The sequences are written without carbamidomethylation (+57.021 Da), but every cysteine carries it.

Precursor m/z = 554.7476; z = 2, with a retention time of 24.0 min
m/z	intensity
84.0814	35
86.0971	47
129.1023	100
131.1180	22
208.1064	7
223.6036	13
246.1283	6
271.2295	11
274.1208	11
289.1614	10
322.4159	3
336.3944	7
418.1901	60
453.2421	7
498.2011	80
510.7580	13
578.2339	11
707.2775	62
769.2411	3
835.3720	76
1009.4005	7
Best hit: LCKECENR 99%
PTMs: only the fixed ones; Formula: C42H73N15O16S2; Theoretical neutral mass: 1107.4801 Da; Mass error: +0.5 ppm; Matched intensity: 68%; Bonds covered: 5 of 7; Protein: ATP-dependent DEAD-box RNA helicase require for 50S ribosomal subunit biogenesis (srmB, Q88ED3); Residues: 169-176; Species: Pseudomonas putida; Neutral mass: 1107.481 Da; Order not fixed by the main ion series: C5-E6, N7-R8
Peak annotations:
m/z 84.0814: imm(K-NH3)
m/z 86.0971: imm(L/I)
m/z 246.1283: a2
m/z 274.1208: b2
m/z 289.1614: y2
m/z 418.1901: y6++
m/z 498.2011: y7++
m/z 578.2339: y4
m/z 707.2775: y5
m/z 835.3720: y6

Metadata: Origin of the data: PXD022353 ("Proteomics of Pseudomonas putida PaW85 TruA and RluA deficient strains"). Organism: Pseudomonas putida KT2440. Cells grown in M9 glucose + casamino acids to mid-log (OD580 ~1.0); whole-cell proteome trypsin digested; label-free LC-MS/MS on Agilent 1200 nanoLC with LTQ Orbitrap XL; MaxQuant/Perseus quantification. Sample details: strain: PaW85 (KT2440 isogenic); material: whole cells; genotype: wild type; medium: M9 glucose + casamino acids; time: mid-log phase. Cleaved with trypsin. Spectra were acquired on LTQ Orbitrap XL.